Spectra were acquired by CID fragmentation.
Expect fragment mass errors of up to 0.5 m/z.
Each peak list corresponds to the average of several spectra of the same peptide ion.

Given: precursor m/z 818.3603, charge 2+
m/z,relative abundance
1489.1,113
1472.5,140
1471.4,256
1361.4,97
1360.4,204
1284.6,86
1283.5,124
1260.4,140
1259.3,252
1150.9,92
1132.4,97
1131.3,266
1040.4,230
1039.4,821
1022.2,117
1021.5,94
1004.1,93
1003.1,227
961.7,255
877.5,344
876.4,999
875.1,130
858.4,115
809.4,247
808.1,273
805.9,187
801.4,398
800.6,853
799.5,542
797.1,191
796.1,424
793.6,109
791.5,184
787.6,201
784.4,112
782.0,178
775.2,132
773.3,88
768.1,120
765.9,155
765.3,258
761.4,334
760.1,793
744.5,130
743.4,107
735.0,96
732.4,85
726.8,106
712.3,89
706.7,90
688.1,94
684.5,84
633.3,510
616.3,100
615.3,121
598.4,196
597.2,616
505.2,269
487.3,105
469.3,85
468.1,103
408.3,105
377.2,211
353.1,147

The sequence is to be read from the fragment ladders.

The precursor sits at m/z 818.3603 with charge 2+, so the neutral mass is 1634.706 Da.

Beginning at water plus a proton (19.018), read the y ions from the C-terminus:
y? 377.2: +358.2 = a gap, not read here
y? 505.2: +128.0 = K/Q
y? 633.3: +128.1 = K/Q
y? 761.4: +128.1 = K/Q
y? 876.4: +115.0 = D
y? 1039.4: +163.0 = Y
y? 1283.5: +244.1 = a mass that would fit D + E, or F + P, or L/I + M, or M(+15.99) + P
The whole peptide (MH+) lies 352.2 above the last y ion, matching a gap, not read here

Series: b; read from: N-terminus; start: a proton (1.007):
b? 353.1: +352.1 = a gap, not read here
b? 468.1: +115.0 = D
b? 597.2: +129.1 = E
b? 760.1: +162.9 = Y
b? 875.1: +115.0 = D
b? 1131.3: +256.2 = perhaps K/Q + K/Q
b? 1259.3: +128.0 = K/Q
b? 1360.4: +101.1 = T
Last b -> MH+ - H2O (whole peptide): 257.3 = a mass that would fit A + W, or E + K/Q, or R + T

From these steps alone: <gap 352.1>DEYD(K/Q)(K/Q)(K/Q)T<gap 257.3>.

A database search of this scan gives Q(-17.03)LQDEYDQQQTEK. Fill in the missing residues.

Q(-17.03)LQ weighs 352.175, for the gap of 352.1.
EK weighs 257.138, for the gap of 257.3.
Total: 1634.706 Da calculated, 1634.706 Da from the precursor.

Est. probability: 99%
Fragment assignments: 377.2 [y(3) +TEK], 505.2 [y(4) +Q], 633.3 [y(5) +Q], 761.4 [y(6) +Q], 876.4 [y(7) +D], 1039.4 [y(8) +Y], 1283.5 [y(10) +DE], 353.1 [b(3) +Q(-17.03)LQ], 468.1 [b(4) +D], 597.2 [b(5) +E], 760.1 [b(6) +Y], 875.1 [b(7) +D], 1131.3 [b(9) +QQ], 1259.3 [b(10) +Q], 1360.4 [b(11) +T], 615.3 [y(5)-H2O], 1471.4 [b(12)-H2O], 743.4 [y(6)-H2O or b(6)-NH3], 858.4 [y(7)-H2O or b(7)-NH3], 809.4 [p-H2O++], 877.5 [y(7) 13C], 1040.4 [y(8) 13C], 1132.4 [b(9) 13C], 1260.4 [b(10) 13C], 1284.6 [y(10) 13C], 1361.4 [b(11) 13C]